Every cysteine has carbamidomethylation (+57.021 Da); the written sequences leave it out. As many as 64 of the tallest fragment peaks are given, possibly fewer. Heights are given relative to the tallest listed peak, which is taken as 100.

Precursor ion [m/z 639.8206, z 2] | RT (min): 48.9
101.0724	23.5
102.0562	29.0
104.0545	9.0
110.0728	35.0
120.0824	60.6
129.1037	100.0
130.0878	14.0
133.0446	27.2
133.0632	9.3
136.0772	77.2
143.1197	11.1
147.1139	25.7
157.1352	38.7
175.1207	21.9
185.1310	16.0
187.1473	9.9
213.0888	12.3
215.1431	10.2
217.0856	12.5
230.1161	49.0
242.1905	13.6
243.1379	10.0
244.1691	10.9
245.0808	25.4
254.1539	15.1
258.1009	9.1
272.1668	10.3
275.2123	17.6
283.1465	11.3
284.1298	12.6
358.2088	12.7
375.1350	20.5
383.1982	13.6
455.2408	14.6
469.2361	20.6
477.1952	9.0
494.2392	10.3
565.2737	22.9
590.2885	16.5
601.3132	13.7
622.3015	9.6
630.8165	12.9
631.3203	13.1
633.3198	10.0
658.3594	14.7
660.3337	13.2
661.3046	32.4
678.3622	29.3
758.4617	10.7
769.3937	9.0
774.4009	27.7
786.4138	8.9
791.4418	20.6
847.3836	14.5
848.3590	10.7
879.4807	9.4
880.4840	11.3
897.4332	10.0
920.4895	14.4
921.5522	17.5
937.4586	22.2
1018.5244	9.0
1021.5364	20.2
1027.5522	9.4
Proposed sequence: CPTEIIAFGDR
How sure: good
Mods: only the fixed ones | Elemental formula: C55H87N15O18S | Monoisotopic mass: 1277.6074 Da | Precursor mass error: +15.0 ppm | Explained intensity: 21% | Bonds covered: 7 of 10 | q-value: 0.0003 | Taxon: Homo sapiens | Observed mass: 1277.627 Da | Stretches of unproven order: C1-P2, F8-D10
Peak identities:
101.0724	23.5 <?>
102.0562	29.0 <Imm-E>
104.0545	9.0 <?>
110.0728	35.0 <?>
120.0824	60.6 <Imm-F>
129.1037	100.0 <?>
130.0878	14.0 <?>
133.0446	27.2 <a1>
133.0632	9.3 <?>
136.0772	77.2 <?>
143.1197	11.1 <?>
147.1139	25.7 <?>
157.1352	38.7 <?>
175.1207	21.9 <y1>
185.1310	16.0 <?>
187.1473	9.9 <?>
213.0888	12.3 <?>
215.1431	10.2 <?>
217.0856	12.5 <?>
230.1161	49.0 <?>
242.1905	13.6 <?>
243.1379	10.0 <?>
244.1691	10.9 <?>
245.0808	25.4 <?>
254.1539	15.1 <?>
258.1009	9.1 <?>
272.1668	10.3 <?>
275.2123	17.6 <?>
283.1465	11.3 <?>
284.1298	12.6 <?>
358.2088	12.7 <?>
375.1350	20.5 <?>
383.1982	13.6 <?>
455.2408	14.6 <?>
469.2361	20.6 <?>
477.1952	9.0 <?>
494.2392	10.3 <y4>
565.2737	22.9 <y5>
590.2885	16.5 <?>
601.3132	13.7 <?>
622.3015	9.6 <?>
630.8165	12.9 <?>
631.3203	13.1 <?>
633.3198	10.0 <?>
658.3594	14.7 <?>
660.3337	13.2 <?>
661.3046	32.4 <?>
678.3622	29.3 <y6>
758.4617	10.7 <?>
769.3937	9.0 <?>
774.4009	27.7 <?>
786.4138	8.9 <?>
791.4418	20.6 <y7>
847.3836	14.5 <?>
848.3590	10.7 <?>
879.4807	9.4 <?>
880.4840	11.3 <?>
897.4332	10.0 <?>
920.4895	14.4 <y8>
921.5522	17.5 <?>
937.4586	22.2 <?>
1018.5244	9.0 <?>
1021.5364	20.2 <y9>
1027.5522	9.4 <?>

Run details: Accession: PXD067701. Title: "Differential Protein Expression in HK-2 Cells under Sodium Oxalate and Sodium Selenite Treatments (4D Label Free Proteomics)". The sample was prepared from Homo sapiens. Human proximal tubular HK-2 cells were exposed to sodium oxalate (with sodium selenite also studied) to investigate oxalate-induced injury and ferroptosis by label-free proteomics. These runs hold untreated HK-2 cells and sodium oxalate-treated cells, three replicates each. Sample conditions: strain: HK-2; material: cells; treatment: sodium oxalate. Digested with trypsin. MS instrument: Q Exactive | fragmentation: HCD.